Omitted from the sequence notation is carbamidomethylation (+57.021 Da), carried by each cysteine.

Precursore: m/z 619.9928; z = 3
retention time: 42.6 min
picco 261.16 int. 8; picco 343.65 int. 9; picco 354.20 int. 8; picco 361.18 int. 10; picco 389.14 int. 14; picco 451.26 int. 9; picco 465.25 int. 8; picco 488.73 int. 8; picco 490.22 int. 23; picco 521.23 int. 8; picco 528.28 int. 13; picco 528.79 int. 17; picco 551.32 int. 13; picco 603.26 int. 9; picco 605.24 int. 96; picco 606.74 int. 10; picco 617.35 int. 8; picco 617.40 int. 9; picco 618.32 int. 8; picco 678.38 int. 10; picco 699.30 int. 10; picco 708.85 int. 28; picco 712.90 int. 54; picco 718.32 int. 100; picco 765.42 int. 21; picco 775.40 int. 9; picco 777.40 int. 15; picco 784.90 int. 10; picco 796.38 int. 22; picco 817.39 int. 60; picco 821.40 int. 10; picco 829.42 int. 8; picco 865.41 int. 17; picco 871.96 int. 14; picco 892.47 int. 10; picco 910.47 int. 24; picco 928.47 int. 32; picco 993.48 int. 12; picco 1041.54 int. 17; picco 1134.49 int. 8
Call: ISLHQVSYLVLDEADR [0.99]
PTMs: none
Elemental formula: C82H132N22O27
Theoretical neutral mass: 1856.9632 Da
Backbone bonds with an ion: 11 of 15
Observed mass: 1856.957 Da
Peak identities: 361.18 is y3 | 451.26 is b4 | 490.22 is y4 | 605.24 is y5 | 678.38 is b6 | 718.32 is y6 | 765.42 is b7 | 784.90 is b14(2+) | 817.39 is y7 | 829.42 is y14(2+) | 910.47 is b8-H2O | 928.47 is b8 | 1041.54 is b9

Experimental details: The analysed material came from Arabidopsis thaliana. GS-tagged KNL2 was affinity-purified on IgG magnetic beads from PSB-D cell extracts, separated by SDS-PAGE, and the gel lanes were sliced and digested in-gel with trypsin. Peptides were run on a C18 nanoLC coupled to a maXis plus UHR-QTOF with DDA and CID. Sample conditions: extract: IgG bead affinity purification, in-gel tryptic digest. Enzymatic digestion was performed using trypsin. The instrument in this experiment was maXis.